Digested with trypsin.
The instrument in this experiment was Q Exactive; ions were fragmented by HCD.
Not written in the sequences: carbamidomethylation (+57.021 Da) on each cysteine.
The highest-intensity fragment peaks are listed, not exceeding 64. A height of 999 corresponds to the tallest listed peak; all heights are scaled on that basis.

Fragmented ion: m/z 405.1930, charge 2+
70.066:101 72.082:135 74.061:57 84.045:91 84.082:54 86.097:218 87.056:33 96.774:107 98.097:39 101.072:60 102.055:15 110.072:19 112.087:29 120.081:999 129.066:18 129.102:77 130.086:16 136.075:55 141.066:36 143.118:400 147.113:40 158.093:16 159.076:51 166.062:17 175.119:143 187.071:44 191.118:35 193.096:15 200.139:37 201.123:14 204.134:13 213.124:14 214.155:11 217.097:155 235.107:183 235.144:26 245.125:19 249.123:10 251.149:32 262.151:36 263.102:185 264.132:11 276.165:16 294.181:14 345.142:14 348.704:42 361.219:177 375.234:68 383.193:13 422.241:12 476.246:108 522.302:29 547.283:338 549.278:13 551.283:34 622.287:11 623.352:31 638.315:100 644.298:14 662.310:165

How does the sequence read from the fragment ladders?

The precursor at m/z 405.1930 with charge 2+ has a neutral mass of 808.371 Da.

We read the y series from the C-terminus, starting from water plus a proton (19.018):
y1 175.119: +156.101 = R
y2 262.151: +87.032 = S
y3 361.219: +99.068 = V
y4 476.246: +115.027 = D
y5 547.283: +71.037 = A
y6 662.310: +115.027 = D
Between the last y ion and the whole peptide (MH+): 147.07 = F

FDADVSR, calculated mass 808.372 Da, is the peptide that was matched.

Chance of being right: 99%
What each peak is: 72.082 imm V; 112.087 imm R-NH3; 120.081 imm F; 158.093 y1-NH3; 159.076 DA-CO internal; 175.119 y1; 187.071 DA internal; 235.107 a2; 245.125 y2-NH3; 262.151 y2; 263.102 b2; 361.219 y3; 476.246 y4; 547.283 y5; 644.298 y6-H2O; 662.310 y6